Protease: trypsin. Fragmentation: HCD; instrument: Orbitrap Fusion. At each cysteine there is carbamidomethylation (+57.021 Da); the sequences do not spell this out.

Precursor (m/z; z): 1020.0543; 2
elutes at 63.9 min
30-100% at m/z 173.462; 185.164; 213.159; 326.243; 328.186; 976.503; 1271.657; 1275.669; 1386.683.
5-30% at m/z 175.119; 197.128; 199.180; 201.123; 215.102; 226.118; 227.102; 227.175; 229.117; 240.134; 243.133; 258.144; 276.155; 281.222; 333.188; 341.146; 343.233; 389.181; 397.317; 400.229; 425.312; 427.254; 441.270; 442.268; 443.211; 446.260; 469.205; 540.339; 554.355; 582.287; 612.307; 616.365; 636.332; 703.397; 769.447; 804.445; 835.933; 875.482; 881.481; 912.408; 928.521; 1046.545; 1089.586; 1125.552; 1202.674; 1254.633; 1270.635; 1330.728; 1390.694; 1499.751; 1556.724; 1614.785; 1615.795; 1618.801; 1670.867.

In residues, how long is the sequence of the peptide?
It has 20 residues.

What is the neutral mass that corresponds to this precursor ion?
It comes to 2038.094 Da, via (m/z − 1.00728) × 2.

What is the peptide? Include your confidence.
VLIVDIDPQGNATSGLGIEK (0.99)

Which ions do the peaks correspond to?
{"185.164": "a2", "199.180": "internal-LI-28", "201.123": "internal-DI-28", "213.159": "b2", "215.102": "internal-VD", "226.118": "internal-PQ", "227.175": "internal-LI", "229.117": "internal-DI", "243.133": "internal-IE", "258.144": "y2-18", "276.155": "y2", "326.243": "b3", "328.186": "internal-IVD", "341.146": "internal-DPQ", "397.317": "a4", "425.312": "b4", "441.270": "internal-LIVD", "443.211": "internal-VDID", "446.260": "y4", "540.339": "b5", "616.365": "y6", "636.332": "y13^2", "703.397": "y7", "804.445": "y8", "875.482": "y9", "1046.545": "y11", "1254.633": "y13-17", "1271.657": "y13", "1386.683": "y14", "1614.785": "y16", "1615.795": "y16 isotope"}

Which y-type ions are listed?
y2, y4, y6, y7, y8, y9, y11, y13, y14 and y16.